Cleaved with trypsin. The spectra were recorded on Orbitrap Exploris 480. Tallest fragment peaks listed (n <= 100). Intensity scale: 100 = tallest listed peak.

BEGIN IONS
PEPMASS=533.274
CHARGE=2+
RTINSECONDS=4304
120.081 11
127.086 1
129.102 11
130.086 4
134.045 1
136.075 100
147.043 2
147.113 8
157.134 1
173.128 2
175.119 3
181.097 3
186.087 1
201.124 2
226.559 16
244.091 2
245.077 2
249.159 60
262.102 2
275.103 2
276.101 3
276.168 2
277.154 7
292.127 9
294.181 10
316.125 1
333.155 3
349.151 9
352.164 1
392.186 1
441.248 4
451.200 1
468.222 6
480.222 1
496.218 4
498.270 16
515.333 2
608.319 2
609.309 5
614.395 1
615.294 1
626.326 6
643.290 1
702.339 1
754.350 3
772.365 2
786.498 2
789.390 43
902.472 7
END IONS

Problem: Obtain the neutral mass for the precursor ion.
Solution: 1064.533 Da, which is the difference m/z − 1.00728 multiplied by 2.

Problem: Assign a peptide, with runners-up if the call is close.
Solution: YIYQGFFK (high)

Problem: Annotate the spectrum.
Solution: 136.075 = immonium Y, 249.159 = a2, 789.390 = y6, 498.270 = y4, 120.081 = immonium F, 129.102 = y1-H2O, 294.181 = y2, 349.151 = YQG internal, 292.127 = YQ internal, 147.113 = y1, 277.154 = b2, 902.472 = y7, 626.326 = y5, 441.248 = y3, 130.086 = y1-NH3, 496.218 = YQGF internal, 754.350 = b6-H2O, 333.155 = QGF internal, 772.365 = b6, 276.168 = y2-H2O, 352.164 = GFF internal, 480.222 = QGFF internal, 186.087 = QG internal

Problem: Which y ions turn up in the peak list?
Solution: y1, y2, y3, y4, y5, y6 and y7.

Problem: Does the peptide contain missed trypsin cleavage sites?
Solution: It has none.

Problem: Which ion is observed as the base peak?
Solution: What appears at m/z 136.075 is immonium Y, namely the immonium ion of tyrosine.